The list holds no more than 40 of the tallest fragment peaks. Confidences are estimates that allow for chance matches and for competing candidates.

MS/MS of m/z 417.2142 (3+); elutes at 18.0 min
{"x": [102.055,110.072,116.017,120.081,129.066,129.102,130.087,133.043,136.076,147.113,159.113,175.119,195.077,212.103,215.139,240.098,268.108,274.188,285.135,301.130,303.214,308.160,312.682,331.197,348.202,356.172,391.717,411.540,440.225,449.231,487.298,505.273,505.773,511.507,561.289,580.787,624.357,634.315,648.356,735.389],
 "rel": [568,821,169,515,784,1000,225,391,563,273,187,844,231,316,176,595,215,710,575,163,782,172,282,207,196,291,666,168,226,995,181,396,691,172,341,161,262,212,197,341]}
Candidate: (-17.03)-QQLDSAHRPSK - high
Modified residues: cyclisation to pyroglutamate on the N-terminus
Chemical formula: C52H84N18O18
Monoisotopic mass: 1248.6211 Da
Precursor error: -0.3 ppm
Bonds covered: 8 of 10
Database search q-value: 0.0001
Source protein: Reticulophagy regulator 1 (Retreg1, Q8VE91)
Location: 361-371
Species: Mus musculus
Order taken from the database: Q1-Q2, P9-S10
Labelled peaks: 147.113 (y1); 331.197 (y3); 487.298 (y4); 624.357 (y5); 312.682 (y5++); 348.202 (y6++); 391.717 (y7++); 449.231 (y8++); 505.773 (y9++); 240.098 (b2); 129.102 (y1-H2O); 130.087 (y1-NH3); 440.225 (y8-H2O++); 561.289 (y10-NH3++); 212.103 (a2); 411.540 (precursor-NH3+++); 110.072 (immonium H)

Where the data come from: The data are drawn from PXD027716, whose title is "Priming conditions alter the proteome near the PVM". This sample is of Mus musculus origin. Experimental condition: strain: T. gondii ME49 expressing GFP and luciferase; material: bone marrow-derived dendritic cells; treatment: Toxoplasma gondii infection; time: 2 h post-infection. Cleaved with trypsin. The instrument in this experiment was Q Exactive HF; ions were fragmented by HCD.